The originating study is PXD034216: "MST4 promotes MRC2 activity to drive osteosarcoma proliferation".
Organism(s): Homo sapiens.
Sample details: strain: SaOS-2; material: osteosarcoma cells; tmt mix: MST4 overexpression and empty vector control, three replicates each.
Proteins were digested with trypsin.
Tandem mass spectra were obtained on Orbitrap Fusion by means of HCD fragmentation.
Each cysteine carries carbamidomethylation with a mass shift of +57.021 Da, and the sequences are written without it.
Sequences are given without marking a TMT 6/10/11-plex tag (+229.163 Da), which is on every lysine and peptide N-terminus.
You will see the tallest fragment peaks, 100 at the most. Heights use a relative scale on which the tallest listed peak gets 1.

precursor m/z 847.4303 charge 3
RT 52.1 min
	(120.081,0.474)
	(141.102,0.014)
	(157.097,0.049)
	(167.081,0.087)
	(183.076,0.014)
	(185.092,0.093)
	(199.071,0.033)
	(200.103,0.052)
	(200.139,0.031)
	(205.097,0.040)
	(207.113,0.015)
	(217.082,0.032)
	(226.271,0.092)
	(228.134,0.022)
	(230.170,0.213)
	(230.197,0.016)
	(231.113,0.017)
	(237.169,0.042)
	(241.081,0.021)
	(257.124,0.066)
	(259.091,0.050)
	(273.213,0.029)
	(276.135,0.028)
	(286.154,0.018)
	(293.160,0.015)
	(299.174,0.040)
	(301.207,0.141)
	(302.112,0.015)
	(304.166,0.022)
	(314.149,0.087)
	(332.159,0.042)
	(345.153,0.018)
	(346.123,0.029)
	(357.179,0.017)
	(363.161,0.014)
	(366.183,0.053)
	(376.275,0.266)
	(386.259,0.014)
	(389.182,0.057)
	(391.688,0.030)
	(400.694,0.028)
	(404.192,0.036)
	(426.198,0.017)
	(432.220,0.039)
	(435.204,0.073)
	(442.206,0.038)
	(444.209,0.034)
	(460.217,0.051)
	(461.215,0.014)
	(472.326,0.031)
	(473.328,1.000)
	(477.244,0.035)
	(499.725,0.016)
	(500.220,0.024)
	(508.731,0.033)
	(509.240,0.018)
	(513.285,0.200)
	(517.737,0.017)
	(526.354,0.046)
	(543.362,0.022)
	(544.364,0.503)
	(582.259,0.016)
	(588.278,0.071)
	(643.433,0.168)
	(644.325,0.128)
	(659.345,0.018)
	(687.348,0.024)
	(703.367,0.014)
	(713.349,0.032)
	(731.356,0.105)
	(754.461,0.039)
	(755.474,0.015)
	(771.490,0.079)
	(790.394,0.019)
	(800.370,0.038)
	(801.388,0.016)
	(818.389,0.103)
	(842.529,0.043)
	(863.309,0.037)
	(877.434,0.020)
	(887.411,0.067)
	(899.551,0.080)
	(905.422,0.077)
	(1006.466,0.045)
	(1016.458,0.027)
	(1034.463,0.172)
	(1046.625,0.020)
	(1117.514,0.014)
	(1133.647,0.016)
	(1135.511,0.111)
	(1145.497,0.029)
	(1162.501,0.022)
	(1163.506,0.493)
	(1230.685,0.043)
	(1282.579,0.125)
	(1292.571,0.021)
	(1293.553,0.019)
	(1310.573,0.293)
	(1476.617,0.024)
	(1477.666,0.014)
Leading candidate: APDMSSSEEFPSFGAQVAPK 99%
Modified residues: only the fixed ones
Precursor error: +0.8 ppm
Share of listed intensity explained: 84%
Bonds covered: 18 of 19
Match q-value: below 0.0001
From protein: Vigilin (HDLBP, Q00341)
Protein's organism: Homo sapiens
Measured neutral mass: 2539.269 Da
Order taken from the database: P2-D3
Assignments: 376.28 [y1 +K] | 473.33 [y2 +P] | 237.17 [y2++] | 544.36 [y3 +A] | 643.43 [y4 +V] | 771.49 [y5 +Q] | 842.53 [y6 +A] | 899.55 [y7 +G] | 1046.63 [y8 +F] | 1133.65 [y9 +S] | 301.21 [b1 +A] | 513.29 [b3 +PD] | 644.33 [b4 +M] | 731.36 [b5 +S] | 818.39 [b6 +S] | 905.42 [b7 +S] | 1034.46 [b8 +E] | 1163.51 [b9 +E] | 1310.57 [b10 +F] | 526.35 [y3-H2O] | 754.46 [y5-NH3] | 713.35 [b5-H2O] | 887.41 [b7-H2O] | 1016.46 [b8-H2O] | 1145.50 [b9-H2O] | 1292.57 [b10-H2O] | 273.21 [a1] | 703.37 [a5] | 790.39 [a6] | 1006.47 [a8] | 1135.51 [a9] | 1282.58 [a10] | 157.10 [int PS-CO] | 167.08 [int PS-H2O] | 185.09 [int PS] | 199.07 [int SE-H2O] | 200.10 [int AQ] | 200.14 [int QV-CO] | 205.10 [int FG] | 217.08 [int SE] | 228.13 [int QV] | 241.08 [int EE-H2O] | 257.12 [int GAQ] | 259.09 [int EE] | 276.14 [int FGA] | 314.15 [int FPS-H2O] | 332.16 [int FPS] | 346.12 [int SEE] | 389.18 [int PSFG] | 404.19 [int FGAQ] | 460.22 [int PSFGA] | 588.28 [int PSFGAQ] | 120.08 [F immonium] | 230.17 [cleaved tag]